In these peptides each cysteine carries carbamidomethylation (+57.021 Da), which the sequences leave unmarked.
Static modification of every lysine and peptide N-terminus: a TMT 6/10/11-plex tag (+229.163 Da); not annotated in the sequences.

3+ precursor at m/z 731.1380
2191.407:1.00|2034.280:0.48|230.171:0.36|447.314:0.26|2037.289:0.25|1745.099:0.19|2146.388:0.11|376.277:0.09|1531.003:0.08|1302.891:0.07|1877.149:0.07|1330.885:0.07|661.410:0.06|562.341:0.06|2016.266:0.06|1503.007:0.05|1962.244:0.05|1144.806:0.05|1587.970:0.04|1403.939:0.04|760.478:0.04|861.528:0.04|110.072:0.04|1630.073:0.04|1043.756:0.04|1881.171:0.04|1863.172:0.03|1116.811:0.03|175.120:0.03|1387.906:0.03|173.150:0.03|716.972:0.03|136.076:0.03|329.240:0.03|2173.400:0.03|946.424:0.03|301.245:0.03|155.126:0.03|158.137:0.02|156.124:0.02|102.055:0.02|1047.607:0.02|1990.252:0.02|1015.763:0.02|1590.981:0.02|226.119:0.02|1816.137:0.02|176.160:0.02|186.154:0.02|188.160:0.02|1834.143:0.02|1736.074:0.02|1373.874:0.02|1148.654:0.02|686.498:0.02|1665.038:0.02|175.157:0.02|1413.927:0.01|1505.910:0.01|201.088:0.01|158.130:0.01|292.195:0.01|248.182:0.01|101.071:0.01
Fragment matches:
y1	376.277
y2	447.314
y3	562.341
y4	661.410
y5	760.478
y6	861.528
y7	1047.607
y8	1148.654
y9	1505.910
y10	1863.172
b1	329.240
b2	686.498
b3	1043.756
b4	1144.806
b5	1330.885
b7	1531.003
b8	1630.073
b9	1745.099
b10	1816.137
b6-H2O	1413.927
a1	301.245
a3	1015.763
a4	1116.811
a5	1302.891
a7	1503.007
parent	2191.407
cleaved tag	230.171
Likeliest peptide: VKKTWTVVDAK [99%]
Chemical formula: C91[13C]16H179N19[15N]4O24 | Calculated mass: 2190.3912 Da | Error: +0.5 ppm | Explained intensity: 61% | Bonds covered: 10 of 10 | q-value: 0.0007 | Protein: X-ray repair cross-complementing protein 5 (XRCC5, P13010) | Residues: 272-282 | Organism: Homo sapiens | Neutral mass: 2190.392 Da

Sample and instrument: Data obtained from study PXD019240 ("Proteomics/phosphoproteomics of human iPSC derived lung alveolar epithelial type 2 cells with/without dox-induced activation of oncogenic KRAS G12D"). The origin of the sample is Homo sapiens. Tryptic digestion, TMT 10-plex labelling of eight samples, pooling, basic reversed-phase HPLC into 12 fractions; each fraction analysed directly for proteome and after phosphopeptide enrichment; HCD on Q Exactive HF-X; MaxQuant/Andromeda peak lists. The sample: strain: iPSC line with NKX2-1 GFP and SFTPC tdTomato reporters; material: iPSC-derived alveolar epithelial type 2 cells; genotype: doxycycline-inducible KRAS G12D in AAVS1; extract: whole proteome; tmt mix: doxycycline vs vehicle. Proteolytic enzyme: trypsin. Mass spectrometer: Q Exactive HF-X. Multiply charged fragments may be listed at their singly charged m/z, since the data were charge-deconvoluted.